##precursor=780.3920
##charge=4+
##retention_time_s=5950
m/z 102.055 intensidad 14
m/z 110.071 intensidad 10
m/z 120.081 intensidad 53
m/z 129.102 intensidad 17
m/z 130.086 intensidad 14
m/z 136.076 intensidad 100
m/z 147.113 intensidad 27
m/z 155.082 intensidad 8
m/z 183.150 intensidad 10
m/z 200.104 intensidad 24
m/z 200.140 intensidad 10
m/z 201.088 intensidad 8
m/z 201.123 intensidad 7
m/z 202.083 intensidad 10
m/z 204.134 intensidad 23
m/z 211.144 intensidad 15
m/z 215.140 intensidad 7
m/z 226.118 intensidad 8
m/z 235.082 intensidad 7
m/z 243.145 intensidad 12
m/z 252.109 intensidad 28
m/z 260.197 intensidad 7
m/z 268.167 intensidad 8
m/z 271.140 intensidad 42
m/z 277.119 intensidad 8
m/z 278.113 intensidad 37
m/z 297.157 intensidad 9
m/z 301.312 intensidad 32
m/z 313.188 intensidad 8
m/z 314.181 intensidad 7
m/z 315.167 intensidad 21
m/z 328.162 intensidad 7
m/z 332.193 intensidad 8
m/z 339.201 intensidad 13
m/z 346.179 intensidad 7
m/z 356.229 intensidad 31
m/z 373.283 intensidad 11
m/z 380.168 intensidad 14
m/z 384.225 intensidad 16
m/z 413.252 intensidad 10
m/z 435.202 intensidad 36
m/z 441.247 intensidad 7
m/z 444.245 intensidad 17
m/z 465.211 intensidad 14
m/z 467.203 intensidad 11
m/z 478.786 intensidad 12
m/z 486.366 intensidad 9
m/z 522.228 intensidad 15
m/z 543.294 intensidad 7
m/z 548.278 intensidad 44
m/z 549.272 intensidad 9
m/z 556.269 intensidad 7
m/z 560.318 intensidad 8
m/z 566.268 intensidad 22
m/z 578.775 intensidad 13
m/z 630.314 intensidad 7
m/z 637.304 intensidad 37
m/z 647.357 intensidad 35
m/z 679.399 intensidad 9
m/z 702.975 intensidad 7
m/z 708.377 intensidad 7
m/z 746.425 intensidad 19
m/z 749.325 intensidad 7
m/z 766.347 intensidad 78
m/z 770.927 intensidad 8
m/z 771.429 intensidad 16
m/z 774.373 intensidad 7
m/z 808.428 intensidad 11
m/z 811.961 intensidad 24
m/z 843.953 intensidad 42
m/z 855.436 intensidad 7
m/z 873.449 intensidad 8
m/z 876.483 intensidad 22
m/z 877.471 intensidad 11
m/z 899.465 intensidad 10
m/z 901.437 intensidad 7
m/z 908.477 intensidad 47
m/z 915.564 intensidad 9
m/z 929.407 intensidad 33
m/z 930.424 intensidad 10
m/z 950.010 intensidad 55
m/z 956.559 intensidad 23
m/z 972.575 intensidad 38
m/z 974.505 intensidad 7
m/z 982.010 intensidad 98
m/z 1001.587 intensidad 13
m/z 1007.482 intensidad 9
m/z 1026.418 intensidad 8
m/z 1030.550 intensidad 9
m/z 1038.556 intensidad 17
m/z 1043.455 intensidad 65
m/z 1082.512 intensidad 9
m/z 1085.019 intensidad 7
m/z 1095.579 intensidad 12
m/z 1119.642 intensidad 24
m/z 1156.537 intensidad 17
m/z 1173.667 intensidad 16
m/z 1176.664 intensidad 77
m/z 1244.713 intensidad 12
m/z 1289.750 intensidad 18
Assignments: 102.055: imm E; 110.071: imm H; 120.081: imm F; 129.102: y1-H2O; 130.086: y1-NH3; 136.076: imm Y; 147.113: y1; 183.150: int(PL-CO); 201.088: int(AE); 204.134: y2; 211.144: int(PL); 226.118: int(GAP); 235.082: b2-NH3; 252.109: b2; 277.119: int(FE); 278.113: int(YN); 314.181: y3-H2O; 315.167: y3-NH3; 332.193: y3; 339.201: int(GAPL); 380.168: b3; 435.202: y4; 465.211: b8^2+; 467.203: b4; 478.786: y9^2+; 522.228: b9^2+; 548.278: y5; 566.268: b5; 578.775: b10^2+; 637.304: b6; 647.357: y6; 746.425: y7; 749.325: b7-NH3; 766.347: b7; 811.961: y16-CH4SO^2+; 843.953: y16^2+; 876.483: y17-CH4SO^2+; 899.465: y17-H2O^2+; 908.477: y17^2+; 929.407: b8; 950.010: y18-CH4SO^2+; 956.559: y9; 982.010: y18^2+; 1026.418: b9-NH3; 1038.556: y19^2+; 1043.455: b9; 1095.579: y20^2+; 1156.537: b10
Interpretation: NHQSVAEYNIFEGM[Oxidation]ELRGAPLVVICQGK
Estimated probability: 99%
Elemental formula: C136H216N38O42S2; Monoisotopic mass: 3117.5376 Da; Mass error: +0.4 ppm; Explained intensity: 65%; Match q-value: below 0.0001; From protein: Dihydropyrimidinase-related protein 3 (Dpysl3, Q62188); Observed mass: 3117.539 Da
Another precursor seems to contribute: AGAALGFGTDNVILIK, charge 2, m/z 780.44; its peaks: 200.104: b3; 260.197: y2; 271.140: b4; 373.283: y3; 384.225: b5; 441.247: b6; 486.366: y4; 972.575: y9; 1119.642: y10; 1176.664: y11; 1289.750: y12

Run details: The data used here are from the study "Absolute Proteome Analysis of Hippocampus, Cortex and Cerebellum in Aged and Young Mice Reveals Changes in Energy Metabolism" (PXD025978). Source organism: Mus musculus. Sample conditions: strain: C57BL/10J; extract: SDS lysate, MED FASP LysC and trypsin digest. The proteins were cleaved with trypsin. These are HCD spectra acquired on Q Exactive HF.